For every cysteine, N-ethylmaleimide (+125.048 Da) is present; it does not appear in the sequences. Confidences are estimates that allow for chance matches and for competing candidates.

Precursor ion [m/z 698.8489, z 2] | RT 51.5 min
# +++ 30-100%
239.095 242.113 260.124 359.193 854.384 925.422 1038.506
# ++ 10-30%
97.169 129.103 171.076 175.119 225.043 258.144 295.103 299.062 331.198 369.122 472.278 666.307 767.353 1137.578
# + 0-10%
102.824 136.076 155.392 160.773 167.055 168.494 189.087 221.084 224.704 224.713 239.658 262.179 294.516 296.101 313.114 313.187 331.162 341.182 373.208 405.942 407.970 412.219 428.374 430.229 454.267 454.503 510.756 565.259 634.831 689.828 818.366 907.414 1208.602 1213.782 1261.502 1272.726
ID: TSAVIASTTTSSDR (confidence 99%)
Modifications: none | Elemental formula: C55H97N17O25 | Calculated mass: 1395.6842 Da | Error: -0.6 ppm | Intensity explained: 65% | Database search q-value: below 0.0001 | Taxon: Drosophila melanogaster | Observed mass: 1395.683 Da | Order not shown by the fragments: T1-S2, T10-D13
Fragment ions:
  925.422 y9
  1038.506 y10
  854.384 y8
  359.193 b4
  260.124 b3
  242.113 b3-H2O
  331.198 a4
  1137.578 y11
  767.353 y7
  175.119 y1
  472.278 b5
  666.307 y6
  171.076 b2-H2O
  258.144 internal SAV
  454.267 b5-H2O
  341.182 b4-H2O
  189.087 b2
  565.259 y5
  907.414 y9-H2O
  373.208 internal IAST
  1208.602 y12
  510.756 y10-H2O++

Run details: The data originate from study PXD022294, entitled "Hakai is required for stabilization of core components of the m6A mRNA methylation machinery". The sample was prepared from Drosophila melanogaster. Sample details: strain: S2R+; material: cells; genotype: control knockdown (lacZ dsRNA). Digested with trypsin. Fragment spectra were generated by HCD and measured on Q Exactive Plus.